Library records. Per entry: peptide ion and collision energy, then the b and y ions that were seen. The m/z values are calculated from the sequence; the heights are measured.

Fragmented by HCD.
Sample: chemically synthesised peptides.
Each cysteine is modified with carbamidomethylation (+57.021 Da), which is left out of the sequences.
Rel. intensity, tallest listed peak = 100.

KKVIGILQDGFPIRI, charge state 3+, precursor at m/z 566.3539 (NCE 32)
1. 498.340	100 (y4)
2. 817.457	48 (y7)
3. 702.430	43 (y6)
4. 639.455	39 (b6)
5. 249.674	28 (y4^2+)
6. 945.515	18 (y8)
7. 752.539	16 (b7)
8. 129.102	13 (b2^2+)
9. 645.408	13 (y5)
10. 469.350	9 (b4)
11. 356.266	6 (b3)
12. 401.287	6 (y3)
13. 288.203	6 (y2)
14. 526.371	6 (b5)
15. 132.102	5 (y1)
16. 257.197	5 (b2)
17. 376.773	4 (b7^2+)
18. 1052.646	4 (b10)
19. 320.231	3 (b6^2+)
20. 323.208	3 (y5^2+)
21. 440.803	3 (b8^2+)
22. 526.827	3 (b10^2+)
23. 473.261	2 (y8^2+)
24. 880.598	2 (b8)
25. 600.361	2 (b11^2+)
26. 1058.599	2 (y9)
27. 529.803	2 (y9^2+)
28. 1199.715	2 (b11)
29. 995.625	1 (b9)

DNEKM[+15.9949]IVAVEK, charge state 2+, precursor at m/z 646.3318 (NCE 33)
1. 276.155	100 (y2)
2. 147.113	88 (y1)
3. 446.261	73 (y4)
4. 230.077	62 (b2)
5. 375.224	46 (y3)
6. 658.413	40 (y6)
7. 545.329	39 (y5)
8. 805.449	39 (y7)
9. 588.818	33 (y10^2+)
10. 359.120	31 (b3)
11. 467.276	29 (y8^2+)
12. 917.440	27 (b8)
13. 747.334	25 (b6)
14. 846.403	17 (b7)
15. 634.250	17 (b5)
16. 531.797	15 (y9^2+)
17. 487.215	14 (b4)
18. 933.544	14 (y8)
19. 1016.508	10 (b9)
20. 423.705	10 (b7^2+)
21. 459.223	9 (b8^2+)
22. 1062.586	6 (y9)
23. 374.171	5 (b6^2+)
24. 1145.551	4 (b10)

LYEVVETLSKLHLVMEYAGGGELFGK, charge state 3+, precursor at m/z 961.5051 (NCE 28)
1. 406.197	100 (b3)
2. 1140.091	90 (y21^2+)
3. 277.155	77 (b2)
4. 1189.625	75 (y22^2+)
5. 764.394	68 (y8)
6. 1127.537	63 (y11)
7. 1258.577	61 (y12)
8. 147.113	60 (y1)
9. 763.435	52 (b13^2+)
10. 878.489	50 (b15^2+)
11. 1303.680	48 (y24^2+)
12. 998.494	46 (y10)
13. 706.893	45 (b12^2+)
14. 1357.646	44 (y13)
15. 835.431	36 (y9)
16. 1024.542	35 (b17^2+)
17. 947.508	35 (b8)
18. 351.203	34 (y3)
19. 707.372	33 (y7)
20. 505.266	32 (b4)
21. 943.011	31 (b16^2+)
22. 812.969	29 (b14^2+)
23. 204.134	27 (y2)
24. 804.398	25 (y15^2+)
25. 1470.730	23 (y14)
26. 834.424	23 (b7)
27. 968.503	21 (y18^2+)

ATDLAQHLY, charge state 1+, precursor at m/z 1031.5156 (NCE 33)
1. 737.358	100 (b7)
2. 432.224	91 (y3)
3. 850.442	62 (b8)
4. 472.240	41 (b5)
5. 600.299	33 (b6)
6. 288.119	27 (b3)
7. 401.203	26 (b4)
8. 560.283	13 (y4)
9. 744.404	12 (y6)
10. 631.320	12 (y5)
11. 295.165	7 (y2)
12. 859.431	5 (y7)
13. 173.092	2 (b2)

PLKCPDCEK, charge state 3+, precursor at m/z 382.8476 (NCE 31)
1. 648.266	100 (y5)
2. 808.296	95 (y6)
3. 147.113	72 (y1)
4. 436.186	68 (y3)
5. 436.194	68 (b7^2+)
6. 551.213	32 (y4)
7. 525.241	28 (y8^2+)
8. 468.699	20 (y7^2+)

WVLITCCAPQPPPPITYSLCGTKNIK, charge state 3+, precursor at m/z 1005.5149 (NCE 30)
1. 893.482	100 (y16^2+)
2. 286.155	40 (b2)
3. 796.429	33 (y14^2+)
4. 399.239	30 (b3)
5. 1006.038	24 (y18^2+)
6. 844.956	20 (y15^2+)
7. 1004.469	13 (b8)
8. 1591.851	10 (y14)
9. 820.435	8 (y7)
10. 1229.581	8 (b10)
11. 1284.662	6 (y11)
12. 374.240	6 (y3)
13. 512.323	6 (b4)
14. 1020.551	6 (y9)
15. 1494.798	6 (y13)
16. 1785.957	5 (y16)
17. 1688.904	5 (y15)
18. 1041.556	5 (y19^2+)
19. 660.404	4 (y6)
20. 1183.614	4 (y10)
21. 747.903	3 (y13^2+)
22. 1252.111	2 (y22^2+)
23. 613.371	2 (b5)
24. 1201.587	2 (y21^2+)
25. 642.834	1 (y11^2+)
26. 147.113	1 (y1)
27. 260.197	1 (y2)

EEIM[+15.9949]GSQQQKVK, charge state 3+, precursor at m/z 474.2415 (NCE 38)
1. 147.113	100 (y1)
2. 451.756	67 (y8^2+)
3. 525.274	50 (y9^2+)
4. 902.505	49 (y8)
5. 246.181	48 (y2)
6. 374.276	42 (y3)
7. 502.335	30 (y4)
8. 259.092	26 (b2)
9. 423.246	24 (y7^2+)
10. 630.393	22 (y5)
11. 845.484	20 (y7)
12. 758.452	19 (y6)

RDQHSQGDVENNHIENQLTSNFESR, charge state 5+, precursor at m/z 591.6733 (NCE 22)
1. 667.963	100 (b17^3+)
2. 840.385	42 (y7)
3. 739.337	41 (y6)
4. 739.341	41 (b19^3+)
5. 625.277	25 (b16^3+)
6. 652.305	16 (y5)
7. 538.262	14 (y4)
8. 1001.442	11 (b17^2+)
9. 587.263	10 (b15^3+)
10. 705.658	8 (b18^3+)
11. 391.194	6 (y3)
12. 262.151	5 (y2)
13. 420.696	3 (y7^2+)
14. 937.412	3 (b16^2+)
15. 370.172	3 (y6^2+)
16. 544.249	2 (b14^3+)
17. 512.234	2 (b9^2+)

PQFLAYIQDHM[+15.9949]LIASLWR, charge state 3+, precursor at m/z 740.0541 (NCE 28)
1. 997.022	100 (y16^2+)
2. 226.119	98 (b2)
3. 866.946	49 (y14^2+)
4. 923.488	49 (y15^2+)
5. 373.187	37 (b3)
6. 831.427	32 (y13^2+)
7. 1061.051	16 (y17^2+)
8. 486.271	15 (b4)
9. 632.352	15 (y5)
10. 175.119	12 (y1)
11. 737.363	12 (b12^2+)
12. 858.520	10 (y7)
13. 749.895	10 (y12^2+)
14. 745.436	10 (y6)
15. 557.308	10 (b5)
16. 693.353	10 (y11^2+)
17. 571.811	8 (y9^2+)
18. 561.314	7 (y4)

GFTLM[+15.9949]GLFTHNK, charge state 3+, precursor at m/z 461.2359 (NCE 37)
1. 261.156	100 (y2)
2. 398.215	96 (y3)
3. 499.262	88 (y4)
4. 646.331	87 (y5)
5. 816.436	64 (y7)
6. 205.097	51 (b2)
7. 482.239	23 (y8^2+)
8. 963.472	19 (y8)
9. 147.113	16 (y1)
10. 306.145	14 (b3)
11. 380.211	13 (y6^2+)
12. 759.415	13 (y6)
13. 323.669	10 (y5^2+)
14. 408.722	6 (y7^2+)
15. 883.438	5 (b8)
16. 250.135	4 (y4^2+)
17. 199.611	4 (y3^2+)
18. 566.264	3 (b5)
19. 419.229	3 (b4)

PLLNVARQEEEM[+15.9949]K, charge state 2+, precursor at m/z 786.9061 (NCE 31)
1. 1279.664	100 (b11)
2. 211.144	95 (b2)
3. 681.838	64 (y11^2+)
4. 294.148	59 (y2)
5. 1150.621	58 (b10)
6. 640.336	50 (b11^2+)
7. 1362.668	39 (y11)
8. 1249.584	36 (y10)
9. 147.113	33 (y1)
10. 1021.579	33 (b9)
11. 738.380	32 (y12^2+)
12. 1036.473	31 (y8)
13. 438.271	29 (b4)
14. 324.228	28 (b3)
15. 537.340	27 (b5)
16. 713.853	24 (b12^2+)
17. 575.814	18 (b10^2+)
18. 1135.541	17 (y9)
19. 552.233	16 (y4)
20. 965.436	15 (y7)
21. 892.536	14 (b8)
22. 511.293	12 (b9^2+)
23. 423.191	12 (y3)
24. 764.478	11 (b7)
25. 1426.699	11 (b12)

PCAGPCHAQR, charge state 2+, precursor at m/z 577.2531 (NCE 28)
1. 896.416	100 (y8)
2. 528.727	88 (y9^2+)
3. 258.091	69 (b2)
4. 825.378	65 (y7)
5. 329.128	41 (b3)
6. 768.357	39 (y6)
7. 1056.446	23 (y9)
8. 448.711	20 (y8^2+)
9. 386.149	16 (b4)
10. 374.215	15 (y3)
11. 303.178	13 (y2)
12. 175.119	13 (y1)
13. 511.274	12 (y4)
14. 384.682	8 (y6^2+)
15. 979.387	7 (b9)
16. 413.193	7 (y7^2+)
17. 780.292	6 (b7)
18. 643.233	6 (b6)

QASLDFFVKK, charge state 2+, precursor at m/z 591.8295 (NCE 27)
1. 983.556	100 (y8)
2. 147.113	74 (y1)
3. 783.440	54 (y6)
4. 668.413	50 (y5)
5. 275.208	46 (y2)
6. 200.103	36 (b2)
7. 492.282	27 (y8^2+)
8. 1054.593	20 (y9)
9. 896.524	19 (y7)
10. 521.345	18 (y4)
11. 374.276	10 (y3)
12. 448.766	10 (y7^2+)
13. 518.777	8 (b9^2+)
14. 287.135	8 (b3)
15. 527.800	7 (y9^2+)
16. 515.246	6 (b5)